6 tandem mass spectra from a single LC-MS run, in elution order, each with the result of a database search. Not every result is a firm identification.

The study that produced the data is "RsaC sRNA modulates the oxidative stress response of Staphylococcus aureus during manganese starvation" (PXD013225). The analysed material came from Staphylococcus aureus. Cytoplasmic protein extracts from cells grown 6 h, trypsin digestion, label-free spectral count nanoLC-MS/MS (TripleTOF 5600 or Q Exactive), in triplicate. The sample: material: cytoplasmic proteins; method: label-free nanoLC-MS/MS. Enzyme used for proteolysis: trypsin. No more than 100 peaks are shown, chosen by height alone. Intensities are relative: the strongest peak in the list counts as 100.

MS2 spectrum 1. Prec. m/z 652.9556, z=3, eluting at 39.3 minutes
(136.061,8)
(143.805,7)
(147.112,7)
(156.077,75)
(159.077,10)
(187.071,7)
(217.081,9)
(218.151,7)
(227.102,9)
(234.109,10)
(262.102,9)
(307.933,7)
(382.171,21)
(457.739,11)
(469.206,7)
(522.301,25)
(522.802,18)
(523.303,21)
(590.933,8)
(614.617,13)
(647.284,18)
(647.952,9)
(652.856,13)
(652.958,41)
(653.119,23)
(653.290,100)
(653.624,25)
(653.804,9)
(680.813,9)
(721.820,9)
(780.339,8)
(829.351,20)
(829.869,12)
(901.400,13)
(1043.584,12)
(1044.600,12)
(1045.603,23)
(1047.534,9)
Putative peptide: not identified

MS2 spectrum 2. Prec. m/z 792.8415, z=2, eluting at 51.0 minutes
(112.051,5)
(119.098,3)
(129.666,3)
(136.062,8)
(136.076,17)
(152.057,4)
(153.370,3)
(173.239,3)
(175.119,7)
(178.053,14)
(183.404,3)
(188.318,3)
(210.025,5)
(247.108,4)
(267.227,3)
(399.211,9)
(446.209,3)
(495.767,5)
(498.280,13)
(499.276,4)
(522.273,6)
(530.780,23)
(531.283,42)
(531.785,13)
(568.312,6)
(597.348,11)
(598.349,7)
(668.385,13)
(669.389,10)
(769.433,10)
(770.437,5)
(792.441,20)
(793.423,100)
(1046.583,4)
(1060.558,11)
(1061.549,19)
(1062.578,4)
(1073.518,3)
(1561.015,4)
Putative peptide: unidentified

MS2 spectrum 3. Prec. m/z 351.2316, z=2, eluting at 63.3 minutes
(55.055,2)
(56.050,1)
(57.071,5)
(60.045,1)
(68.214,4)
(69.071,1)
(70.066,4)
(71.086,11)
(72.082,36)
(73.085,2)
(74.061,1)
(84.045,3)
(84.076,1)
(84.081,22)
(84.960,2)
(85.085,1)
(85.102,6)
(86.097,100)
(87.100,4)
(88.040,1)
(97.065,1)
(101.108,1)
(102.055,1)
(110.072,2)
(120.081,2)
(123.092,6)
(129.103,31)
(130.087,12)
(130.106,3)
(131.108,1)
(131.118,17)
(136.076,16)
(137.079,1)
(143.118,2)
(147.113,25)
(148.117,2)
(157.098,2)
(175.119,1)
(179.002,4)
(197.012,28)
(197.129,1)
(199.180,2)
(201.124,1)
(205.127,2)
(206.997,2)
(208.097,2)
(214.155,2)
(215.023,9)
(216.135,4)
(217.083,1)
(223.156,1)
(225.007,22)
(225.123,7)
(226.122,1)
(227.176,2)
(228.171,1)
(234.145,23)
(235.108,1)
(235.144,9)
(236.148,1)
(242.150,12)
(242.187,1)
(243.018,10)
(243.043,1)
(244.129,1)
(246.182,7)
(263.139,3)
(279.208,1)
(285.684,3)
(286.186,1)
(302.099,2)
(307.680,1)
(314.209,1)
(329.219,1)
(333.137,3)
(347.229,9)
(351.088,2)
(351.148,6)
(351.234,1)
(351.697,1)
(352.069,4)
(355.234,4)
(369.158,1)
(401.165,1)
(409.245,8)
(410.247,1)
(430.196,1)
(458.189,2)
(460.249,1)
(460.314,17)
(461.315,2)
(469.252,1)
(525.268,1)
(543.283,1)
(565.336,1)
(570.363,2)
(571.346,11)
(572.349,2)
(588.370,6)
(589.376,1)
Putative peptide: ALGILSK
Probability correct: 0.30
Ions assigned:
imm S: 60.045
imm K-NH3: 84.081
imm K-NH3 isotope: 85.085
imm L/I: 86.097
imm L/I isotope: 87.100
imm K: 101.108
y(1)-H2O: 129.103
y(1)-NH3: 130.087
y(1)-H2O isotope: 130.106
y(1): 147.113
y(1) isotope: 148.117
a(3): 214.155
y(2)-H2O: 216.135
y(2): 234.145
b(3): 242.150
int. ILS: 314.209
y(3)-H2O: 329.219
y(3): 347.229
precursor 2+: 351.234
b(4): 355.234
y(4): 460.314
y(4) isotope: 461.315

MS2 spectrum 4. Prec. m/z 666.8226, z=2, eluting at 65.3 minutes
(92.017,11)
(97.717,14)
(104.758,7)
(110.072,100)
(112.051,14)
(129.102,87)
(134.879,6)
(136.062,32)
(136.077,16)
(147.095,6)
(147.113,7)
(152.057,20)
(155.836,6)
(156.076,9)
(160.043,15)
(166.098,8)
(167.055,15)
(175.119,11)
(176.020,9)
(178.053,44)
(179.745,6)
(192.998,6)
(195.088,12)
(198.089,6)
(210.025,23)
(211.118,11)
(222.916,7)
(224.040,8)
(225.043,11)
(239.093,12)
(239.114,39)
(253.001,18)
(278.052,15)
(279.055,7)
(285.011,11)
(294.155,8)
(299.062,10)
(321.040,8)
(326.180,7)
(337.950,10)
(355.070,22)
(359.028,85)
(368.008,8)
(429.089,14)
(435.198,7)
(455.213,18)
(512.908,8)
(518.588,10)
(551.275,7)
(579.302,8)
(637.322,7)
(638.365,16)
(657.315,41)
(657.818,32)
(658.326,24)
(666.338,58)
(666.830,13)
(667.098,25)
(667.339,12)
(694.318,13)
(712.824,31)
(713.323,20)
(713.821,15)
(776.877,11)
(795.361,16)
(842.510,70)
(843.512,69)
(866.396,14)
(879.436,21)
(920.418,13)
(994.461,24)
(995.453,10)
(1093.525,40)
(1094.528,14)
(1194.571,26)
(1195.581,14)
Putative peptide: unknown

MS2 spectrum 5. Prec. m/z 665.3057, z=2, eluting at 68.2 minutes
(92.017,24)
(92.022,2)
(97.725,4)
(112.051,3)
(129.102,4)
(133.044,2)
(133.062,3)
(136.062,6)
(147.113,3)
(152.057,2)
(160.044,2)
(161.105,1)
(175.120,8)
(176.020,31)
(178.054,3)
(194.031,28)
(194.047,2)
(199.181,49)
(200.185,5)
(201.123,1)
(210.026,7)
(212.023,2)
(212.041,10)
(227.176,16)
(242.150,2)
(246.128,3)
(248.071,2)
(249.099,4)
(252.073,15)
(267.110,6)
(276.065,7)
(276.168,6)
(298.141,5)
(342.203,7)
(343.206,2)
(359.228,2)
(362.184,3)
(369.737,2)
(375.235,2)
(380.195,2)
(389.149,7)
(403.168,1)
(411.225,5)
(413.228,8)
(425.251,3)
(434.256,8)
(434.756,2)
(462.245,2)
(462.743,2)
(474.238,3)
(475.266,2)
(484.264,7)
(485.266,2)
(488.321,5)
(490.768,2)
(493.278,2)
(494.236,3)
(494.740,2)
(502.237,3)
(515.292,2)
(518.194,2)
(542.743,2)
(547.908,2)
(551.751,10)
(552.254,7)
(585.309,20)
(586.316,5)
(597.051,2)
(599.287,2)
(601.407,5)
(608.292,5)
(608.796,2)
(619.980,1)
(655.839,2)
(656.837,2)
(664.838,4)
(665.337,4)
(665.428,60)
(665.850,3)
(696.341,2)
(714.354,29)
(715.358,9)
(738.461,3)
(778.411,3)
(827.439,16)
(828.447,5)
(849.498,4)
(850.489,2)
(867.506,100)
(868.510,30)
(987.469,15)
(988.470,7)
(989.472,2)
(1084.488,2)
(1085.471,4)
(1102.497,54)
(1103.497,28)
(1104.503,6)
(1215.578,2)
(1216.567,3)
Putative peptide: NLDGDTKM[Oxidation]YTR
Probability correct: 0.55
Ions assigned:
y(1): 175.120
y(2): 276.168
y(8) 2+: 494.236
y(8) 2+ isotope: 494.740
y(9)-H2O 2+: 542.743
y(9) 2+: 551.751
y(9) 2+ isotope: 552.254
y(10)-H2O 2+: 599.287
y(10) 2+: 608.292
y(10) 2+ isotope: 608.796
y(5): 714.354
y(5) isotope: 715.358
y(8): 987.469
y(8) isotope: 988.470
y(8) 2nd isotope: 989.472
y(9)-H2O: 1084.488
y(9)-NH3: 1085.471
y(9): 1102.497
y(9) isotope: 1103.497
y(9) 2nd isotope: 1104.503
y(10): 1215.578

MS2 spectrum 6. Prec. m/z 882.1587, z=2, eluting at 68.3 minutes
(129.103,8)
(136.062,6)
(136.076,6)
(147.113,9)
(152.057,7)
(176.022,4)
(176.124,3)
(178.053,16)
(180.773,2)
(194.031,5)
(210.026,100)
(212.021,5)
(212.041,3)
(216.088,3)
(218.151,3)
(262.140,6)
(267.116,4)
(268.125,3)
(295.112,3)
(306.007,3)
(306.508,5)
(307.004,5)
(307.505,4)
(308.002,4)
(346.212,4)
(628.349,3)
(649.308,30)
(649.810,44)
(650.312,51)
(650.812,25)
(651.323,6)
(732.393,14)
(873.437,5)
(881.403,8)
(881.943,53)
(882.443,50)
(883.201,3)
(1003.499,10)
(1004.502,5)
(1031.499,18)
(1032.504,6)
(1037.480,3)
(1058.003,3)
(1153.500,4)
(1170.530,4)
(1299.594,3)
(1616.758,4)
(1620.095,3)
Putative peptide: no peptide assigned